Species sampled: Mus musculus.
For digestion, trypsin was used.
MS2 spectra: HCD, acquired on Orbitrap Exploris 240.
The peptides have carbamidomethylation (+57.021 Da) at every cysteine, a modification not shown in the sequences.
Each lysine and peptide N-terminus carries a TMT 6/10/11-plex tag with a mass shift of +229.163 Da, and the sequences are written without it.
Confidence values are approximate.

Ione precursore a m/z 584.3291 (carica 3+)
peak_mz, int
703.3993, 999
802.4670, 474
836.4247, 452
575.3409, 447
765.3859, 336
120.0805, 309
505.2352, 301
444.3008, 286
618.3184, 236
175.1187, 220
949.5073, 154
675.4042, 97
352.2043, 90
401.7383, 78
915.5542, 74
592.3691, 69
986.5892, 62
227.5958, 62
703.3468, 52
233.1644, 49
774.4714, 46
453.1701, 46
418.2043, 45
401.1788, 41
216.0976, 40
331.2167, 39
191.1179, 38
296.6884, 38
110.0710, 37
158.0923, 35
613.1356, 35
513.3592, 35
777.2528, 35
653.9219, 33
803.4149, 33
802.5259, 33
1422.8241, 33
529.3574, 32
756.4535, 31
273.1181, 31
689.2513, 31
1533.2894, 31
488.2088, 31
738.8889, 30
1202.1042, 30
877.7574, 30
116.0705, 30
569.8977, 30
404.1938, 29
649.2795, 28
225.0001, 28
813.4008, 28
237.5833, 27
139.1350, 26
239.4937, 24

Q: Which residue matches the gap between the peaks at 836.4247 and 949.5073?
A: A residue mass of 113.0841, that of leucine or isoleucine (L/I), matches the observed gap of 113.0826.

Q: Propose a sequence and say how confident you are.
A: TLMQVLAFLSQDR - confident

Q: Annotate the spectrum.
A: 120.08 is imm F, 158.09 is y1-NH3, 175.12 is y1, 216.10 is int(SQ), 273.12 is y2-NH3, 331.22 is b1, 401.18 is y3-NH3, 418.20 is y3, 444.30 is b2, 488.21 is y4-NH3, 505.24 is y4, 575.34 is b3, 618.32 is y5, 675.40 is a4, 703.40 is b4, 765.39 is y6, 774.47 is a5, 802.47 is b5, 836.42 is y7, 915.55 is b6, 949.51 is y8, 986.59 is b7

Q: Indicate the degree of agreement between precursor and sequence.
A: Calculation gives m/z 584.3290, hence an error of +0.3 ppm.

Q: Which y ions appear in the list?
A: y1, y3, y4, y5, y6, y7 and y8.